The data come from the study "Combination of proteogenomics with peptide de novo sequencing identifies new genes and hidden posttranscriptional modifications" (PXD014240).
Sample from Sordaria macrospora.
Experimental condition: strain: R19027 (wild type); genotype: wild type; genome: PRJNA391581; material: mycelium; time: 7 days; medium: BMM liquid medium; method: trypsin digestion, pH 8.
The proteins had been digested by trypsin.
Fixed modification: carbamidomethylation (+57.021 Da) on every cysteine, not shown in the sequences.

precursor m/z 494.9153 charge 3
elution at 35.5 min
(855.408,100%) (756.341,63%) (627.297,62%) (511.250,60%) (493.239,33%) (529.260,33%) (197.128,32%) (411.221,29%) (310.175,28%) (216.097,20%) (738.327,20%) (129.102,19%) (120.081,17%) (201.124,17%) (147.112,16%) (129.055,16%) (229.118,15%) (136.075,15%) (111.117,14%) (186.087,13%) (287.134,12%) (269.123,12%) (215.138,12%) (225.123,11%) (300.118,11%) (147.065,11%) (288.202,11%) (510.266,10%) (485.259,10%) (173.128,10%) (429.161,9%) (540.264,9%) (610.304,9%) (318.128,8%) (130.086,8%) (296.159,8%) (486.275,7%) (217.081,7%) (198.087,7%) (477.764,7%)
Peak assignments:
129.102 y1-H2O
130.086 y1-NH3
136.075 imm(Y)
147.112 y1
173.128 TV-CO internal
186.087 AN internal
198.087 NT-H2O internal
201.124 TV internal
215.138 a2
216.097 NT internal
217.081 ES internal
225.123 b2-H2O
229.118 VE internal
269.123 ANT-H2O internal
287.134 ANT internal
296.159 b3-H2O
300.118 SET-H2O internal
310.175 y2
318.128 SET internal
411.221 y3
511.250 b5-H2O
529.260 b5
540.264 y4
627.297 y5
738.327 y6-H2O
756.341 y6
855.408 y7
Assignment: ELANTVVESETYK (prob. 0.99)
Mods: none
Molecular formula: C64H103N15O25
Calculated mass: 1481.7250 Da
Precursor error: -0.6 ppm
Bonds covered: 8 of 12
Neutral mass: 1481.724 Da
Order not shown by the fragments: E1-T5